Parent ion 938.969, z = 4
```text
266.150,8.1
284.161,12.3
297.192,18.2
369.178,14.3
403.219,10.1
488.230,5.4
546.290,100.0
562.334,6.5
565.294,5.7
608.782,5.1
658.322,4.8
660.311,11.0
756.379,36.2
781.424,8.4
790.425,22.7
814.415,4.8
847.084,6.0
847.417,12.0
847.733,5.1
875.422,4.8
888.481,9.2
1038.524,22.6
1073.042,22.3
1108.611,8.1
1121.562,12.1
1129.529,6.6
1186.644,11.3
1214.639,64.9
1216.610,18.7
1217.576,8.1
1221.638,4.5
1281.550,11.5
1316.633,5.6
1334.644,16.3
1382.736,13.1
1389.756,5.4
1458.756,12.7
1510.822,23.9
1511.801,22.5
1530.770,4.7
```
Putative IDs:
1. STLTPTQRESIPAKS(ph)PVPGVDPVVSHSPFDPHHR: 90%
Molecular formula: C162H255N48O53P; Share of listed intensity explained: 74%; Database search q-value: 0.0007; Taxon: Mus musculus; Neutral mass: 3751.847 Da
Peak annotations: 546.290 y4; 1129.529 y9; 608.782 y10 2+; 658.322 y11 2+; 756.379 y13 2+; 1038.524 y19 2+; 847.084 y23 3+; 403.219 b4; 1214.639 b11; 1382.736 b13; 1510.822 b14; 1121.562 b21 2+; 488.230 y8-NH3 2+; 1073.042 y20-H3PO4 2+; 284.161 b3-H2O; 790.425 b15-H3PO4 2+; 888.481 b17-H3PO4 2+; 1186.644 a11; 297.192 internal PAK; 369.178 internal PGVD; 565.294 internal PVPGVD; 660.311 internal PAKS(ph)PV; 847.417 y23 3+ 13C

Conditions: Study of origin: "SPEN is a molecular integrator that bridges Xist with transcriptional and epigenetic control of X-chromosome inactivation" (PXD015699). The biological source of the sample is Mus musculus. The study asks how the Xist-binding protein SPEN mediates gene silencing during X-chromosome loss of activity in mouse embryos and embryonic stem cells. Proteomics after GFP-trap pull-down from nuclear extracts was used to identify protein partners of SPEN's SPOC domain. Recorded for this sample: material: nuclear extract; extract: GFP-trap immunoprecipitate. Enzymatic digestion was performed using trypsin. Run on Q Exactive HF-X, fragmented with HCD.